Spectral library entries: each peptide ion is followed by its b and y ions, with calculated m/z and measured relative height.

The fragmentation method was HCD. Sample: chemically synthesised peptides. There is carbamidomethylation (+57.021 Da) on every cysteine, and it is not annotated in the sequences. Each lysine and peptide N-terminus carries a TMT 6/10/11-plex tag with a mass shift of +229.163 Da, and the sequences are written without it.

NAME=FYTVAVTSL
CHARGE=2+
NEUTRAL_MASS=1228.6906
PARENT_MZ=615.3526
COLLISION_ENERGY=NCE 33
132.102 -> 13 y1+
219.134 -> 36 y2+
320.182 -> 11 y3+
377.239 -> 5 b1+
540.302 -> 6 b2+
641.350 -> 26 b3+
740.418 -> 51 b4+
811.455 -> 100 b5+
910.524 -> 43 b6+
1011.571 -> 8 b7+

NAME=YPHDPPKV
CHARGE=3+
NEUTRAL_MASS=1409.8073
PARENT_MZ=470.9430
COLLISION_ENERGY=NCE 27
286.702 -> 4 y3++
314.176 -> 17 b3++
335.228 -> 100 y4++
371.690 -> 77 b4++
392.742 -> 2 y5++
393.234 -> 11 b1+
420.216 -> 7 b5++
475.344 -> 5 y2+
490.286 -> 4 b2+
572.397 -> 22 y3+
627.345 -> 7 b3+
669.450 -> 33 y4+
742.372 -> 32 b4+
784.477 -> 2 y5+

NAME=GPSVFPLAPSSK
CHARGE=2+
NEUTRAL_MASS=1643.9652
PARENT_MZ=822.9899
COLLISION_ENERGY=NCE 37
287.192 -> 21 b1+
376.276 -> 15 y1+
384.244 -> 2 b2+
463.308 -> 13 y2+
464.787 -> 1 y7++
471.276 -> 27 b3+
550.340 -> 5 y3+
570.345 -> 64 b4+
647.393 -> 100 y4+
717.413 -> 62 b5+
718.430 -> 52 y5+
814.466 -> 9 b6+
831.514 -> 6 y6+
927.550 -> 21 b7+
928.567 -> 69 y7+
998.587 -> 25 b8+
1075.635 -> 19 y8+
1174.703 -> 2 y9+
1182.672 -> 1 b10+
1269.704 -> 1 b11+
1358.788 -> 3 y11+

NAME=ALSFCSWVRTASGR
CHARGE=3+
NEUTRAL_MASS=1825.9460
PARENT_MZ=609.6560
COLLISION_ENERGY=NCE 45
175.119 -> 69 y1+
232.140 -> 11 y2+
301.207 -> 69 b1+
319.172 -> 11 y3+
373.717 -> 2 y7++
390.210 -> 20 y4+
414.291 -> 52 b2+
466.757 -> 3 y8++
491.257 -> 42 y5+
501.323 -> 100 b3+
510.273 -> 6 y9++
648.392 -> 34 b4+
663.822 -> 4 y11++
668.855 -> 2 b9++
707.338 -> 7 y12++
763.880 -> 5 y13++
808.422 -> 24 b5+
895.455 -> 22 b6+
1081.534 -> 3 b7+
1180.602 -> 3 b8+

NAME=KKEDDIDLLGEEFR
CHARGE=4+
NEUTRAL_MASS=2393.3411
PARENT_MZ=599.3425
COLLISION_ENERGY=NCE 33
175.119 -> 5 y1+
322.187 -> 19 y2+
358.581 -> 2 b3+++
375.693 -> 2 y6++
396.923 -> 21 b4+++
435.266 -> 49 b5+++
451.230 -> 6 y3+
472.960 -> 5 b6+++
511.303 -> 100 b7+++
548.997 -> 40 b8+++
580.273 -> 5 y4+
586.692 -> 16 b9+++
605.699 -> 8 b10+++
637.294 -> 53 y5+
648.713 -> 4 b11+++
652.395 -> 8 b5++
691.728 -> 6 b12+++
708.937 -> 2 b6++
740.750 -> 1 b13+++
750.378 -> 17 y6+
766.450 -> 33 b7++
822.992 -> 20 b8++
863.462 -> 9 y7+
879.534 -> 2 b9++
908.045 -> 2 b10++
972.566 -> 1 b11++
978.489 -> 3 y8+
1091.573 -> 4 y9+
1206.600 -> 3 y10+

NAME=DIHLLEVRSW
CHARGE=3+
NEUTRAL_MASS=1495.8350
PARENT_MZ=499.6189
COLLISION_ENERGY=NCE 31
205.097 -> 2 y1+
292.129 -> 2 y2+
298.174 -> 81 b3++
345.197 -> 31 b1+
354.716 -> 21 b4++
411.258 -> 4 b5++
448.230 -> 3 y3+
458.281 -> 66 b2+
475.779 -> 6 b6++
520.288 -> 6 y8++
547.299 -> 31 y4+
576.830 -> 3 y9++
595.340 -> 71 b3+
646.880 -> 1 b9++
676.341 -> 59 y5+
708.424 -> 6 b4+
789.425 -> 100 y6+
902.509 -> 41 y7+

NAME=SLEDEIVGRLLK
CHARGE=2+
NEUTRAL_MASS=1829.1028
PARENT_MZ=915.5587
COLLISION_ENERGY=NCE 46
317.202 -> 58 b1+
376.276 -> 81 y1+
430.286 -> 27 b2+
489.360 -> 29 y2+
559.329 -> 23 b3+
602.444 -> 25 y3+
674.356 -> 98 b4+
803.398 -> 100 b5+
815.566 -> 20 y5+
916.482 -> 45 b6+
1015.551 -> 17 b7+
1072.572 -> 19 b8+
1156.761 -> 43 y8+

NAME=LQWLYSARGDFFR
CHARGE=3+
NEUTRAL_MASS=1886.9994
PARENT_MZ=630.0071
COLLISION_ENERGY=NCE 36
175.119 -> 66 y1+
322.187 -> 5 y2+
343.254 -> 23 b1+
399.206 -> 2 y6++
434.725 -> 5 y7++
469.256 -> 80 y3+
471.313 -> 52 b2+
478.241 -> 5 y8++
559.773 -> 6 y9++
584.283 -> 3 y4+
616.315 -> 8 y10++
641.304 -> 25 y5+
652.869 -> 1 b9++
657.392 -> 56 b3+
709.354 -> 9 y11++
710.383 -> 100 b10++
770.476 -> 30 b4+
773.383 -> 19 y12++
783.917 -> 22 b11++
857.451 -> 17 b12++
868.442 -> 11 y7+
933.540 -> 5 b5+
1020.572 -> 2 b6+
1118.538 -> 1 y9+

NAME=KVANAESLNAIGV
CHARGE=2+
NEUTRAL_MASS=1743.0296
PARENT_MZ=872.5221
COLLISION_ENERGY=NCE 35
175.108 -> 2 y2+
288.192 -> 2 y3+
536.332 -> 23 b6++
579.848 -> 50 b7++
587.428 -> 4 b1+
636.390 -> 35 b8++
686.497 -> 2 b2+
693.411 -> 100 b9++
728.930 -> 51 b10++
757.534 -> 2 b3+
785.472 -> 3 b11++
813.983 -> 1 b12++
871.577 -> 2 b4+
942.614 -> 2 b5+
1071.656 -> 3 b6+
1158.688 -> 3 b7+
1271.772 -> 2 b8+
1385.815 -> 2 b9+
1456.852 -> 1 b10+